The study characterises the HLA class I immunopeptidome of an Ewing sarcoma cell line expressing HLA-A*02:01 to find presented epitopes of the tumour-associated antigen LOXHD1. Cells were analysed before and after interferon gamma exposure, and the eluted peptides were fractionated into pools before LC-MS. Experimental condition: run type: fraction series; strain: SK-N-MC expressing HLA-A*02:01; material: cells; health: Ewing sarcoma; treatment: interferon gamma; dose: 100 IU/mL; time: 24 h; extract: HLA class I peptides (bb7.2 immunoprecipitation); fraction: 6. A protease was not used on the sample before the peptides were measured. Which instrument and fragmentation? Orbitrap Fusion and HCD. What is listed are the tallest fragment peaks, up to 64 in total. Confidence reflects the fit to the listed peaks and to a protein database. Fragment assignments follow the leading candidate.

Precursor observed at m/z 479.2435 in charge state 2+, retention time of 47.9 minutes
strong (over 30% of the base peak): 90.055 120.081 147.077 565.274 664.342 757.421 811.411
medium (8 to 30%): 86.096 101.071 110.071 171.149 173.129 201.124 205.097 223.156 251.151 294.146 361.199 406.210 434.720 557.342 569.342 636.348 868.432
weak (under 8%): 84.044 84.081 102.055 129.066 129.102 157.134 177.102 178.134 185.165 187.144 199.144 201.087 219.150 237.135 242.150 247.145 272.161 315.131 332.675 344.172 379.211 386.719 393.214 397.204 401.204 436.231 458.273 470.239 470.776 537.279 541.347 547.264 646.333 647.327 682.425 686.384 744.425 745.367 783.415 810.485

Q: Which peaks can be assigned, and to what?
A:
y1	90.055
y2	147.077
y3	294.146
y4	393.214
b2	251.151
b3	379.211
b4	436.231
b5	565.274
b6	664.342
b6²⁺	332.675
b7	811.411
b7²⁺	406.210
b8	868.432
b8²⁺	434.720
y2-H2O	129.066
b3-H2O	361.199
b5-H2O	547.264
b6-H2O	646.333
b7-H2O²⁺	397.204
a2	223.156
a5	537.279
a6	636.348
a7	783.415
precursor-H2O²⁺	470.239
internal FG-CO	177.102
internal FG	205.097
internal VF-CO	219.150
internal LQ	242.150
internal VF	247.145
internal QGE	315.131
imm E-H2O	84.044
imm L/I	86.096
imm Q	101.071
imm E	102.055
imm H	110.071
imm F	120.081

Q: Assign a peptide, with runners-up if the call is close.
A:
1. HLQGEVFGA [99%]
Likely co-fragmented peptide: SLAEPRVSV, 2+, precursor 479.27. Ions: b2 201.124, b3 272.161, b4 401.204, y5 557.342, y6 686.384, y7 757.421